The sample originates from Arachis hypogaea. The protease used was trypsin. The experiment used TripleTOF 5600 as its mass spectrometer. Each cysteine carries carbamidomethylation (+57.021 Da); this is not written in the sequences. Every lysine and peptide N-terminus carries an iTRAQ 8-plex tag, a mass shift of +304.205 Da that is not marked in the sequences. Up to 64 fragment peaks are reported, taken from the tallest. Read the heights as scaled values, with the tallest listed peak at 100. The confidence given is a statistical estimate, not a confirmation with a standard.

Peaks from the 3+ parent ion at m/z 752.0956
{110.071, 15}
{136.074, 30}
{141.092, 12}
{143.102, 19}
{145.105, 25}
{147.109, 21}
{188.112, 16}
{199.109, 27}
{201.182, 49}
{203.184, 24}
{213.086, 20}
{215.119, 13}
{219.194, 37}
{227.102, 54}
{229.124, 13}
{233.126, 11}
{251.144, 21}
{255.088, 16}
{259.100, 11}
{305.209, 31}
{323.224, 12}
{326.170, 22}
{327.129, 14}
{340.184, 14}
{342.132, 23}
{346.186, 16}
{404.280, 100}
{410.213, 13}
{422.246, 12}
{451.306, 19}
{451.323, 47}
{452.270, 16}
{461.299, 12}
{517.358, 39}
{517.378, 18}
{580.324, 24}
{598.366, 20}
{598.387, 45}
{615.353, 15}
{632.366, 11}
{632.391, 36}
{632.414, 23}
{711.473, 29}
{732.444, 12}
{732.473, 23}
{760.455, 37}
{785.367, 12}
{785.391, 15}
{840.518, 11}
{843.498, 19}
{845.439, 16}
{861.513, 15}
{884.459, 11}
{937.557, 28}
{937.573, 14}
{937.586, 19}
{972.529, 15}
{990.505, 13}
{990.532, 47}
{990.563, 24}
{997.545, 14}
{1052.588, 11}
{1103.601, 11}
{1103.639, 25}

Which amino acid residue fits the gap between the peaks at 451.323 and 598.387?
Gap of 147.064 observed, consistent with residue mass 147.068 for phenylalanine (F).

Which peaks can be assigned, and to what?
y1 +K 451.323 | y2 +F 598.387 | y3 +I 711.473 | y4 +E 840.518 | y5 +P 937.573 | y6 +D 1052.588 | b1 +V 404.280 | b2 +L 517.358 | b3 +D 632.391 | b4 +Q 760.455 | b5 +T 861.513 | b6 +E 990.532 | b7 +L 1103.639 | b5-H2O 843.498 | b6-H2O 972.529 | DPE internal 342.132

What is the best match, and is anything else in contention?
VLDQTELVDPEIFK
Assignment confidence: high
Alternative assignments: none

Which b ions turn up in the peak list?
b1, b2, b3, b4, b5, b6 and b7.